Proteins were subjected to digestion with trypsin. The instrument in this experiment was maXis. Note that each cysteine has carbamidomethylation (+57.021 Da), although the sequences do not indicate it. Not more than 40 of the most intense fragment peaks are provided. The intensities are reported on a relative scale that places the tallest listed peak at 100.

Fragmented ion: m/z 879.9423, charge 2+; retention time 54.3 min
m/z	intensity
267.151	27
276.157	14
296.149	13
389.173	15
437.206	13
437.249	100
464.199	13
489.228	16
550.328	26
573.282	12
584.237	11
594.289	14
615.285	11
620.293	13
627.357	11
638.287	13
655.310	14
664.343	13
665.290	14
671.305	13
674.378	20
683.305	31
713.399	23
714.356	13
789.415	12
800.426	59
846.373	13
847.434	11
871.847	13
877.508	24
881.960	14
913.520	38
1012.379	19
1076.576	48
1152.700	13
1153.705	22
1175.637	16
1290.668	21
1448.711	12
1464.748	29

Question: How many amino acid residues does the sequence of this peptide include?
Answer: The peptide has 15 residues.

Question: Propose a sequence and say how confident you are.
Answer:
1. FFSSDVYISYLPLAH | firm

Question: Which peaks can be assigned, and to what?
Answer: 437.249 (y4), 550.328 (y5), 713.399 (y6), 800.426 (y7), 913.520 (y8), 1076.576 (y9), 1175.637 (y10), 1290.668 (y11), 1464.748 (y13), 584.237 (b5), 683.305 (b6), 846.373 (b7), 665.290 (b6-H2O), 267.151 (a2), 655.310 (a6)

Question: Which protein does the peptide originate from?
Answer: Long chain acyl-CoA synthetase 6, peroxisomal (LACS6, Q8LPS1), residues 299 to 313; it is shared, with other genes numbering 1.

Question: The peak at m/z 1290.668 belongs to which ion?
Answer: What appears at m/z 1290.668 is y11, namely the last 11 residues (DVYISYLPLAH), charge 1+.

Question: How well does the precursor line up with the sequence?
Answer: The m/z should be 879.9405 in theory, so the error is +2.0 ppm.

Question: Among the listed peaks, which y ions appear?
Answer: y4, y5, y6, y7, y8, y9, y10, y11 and y13.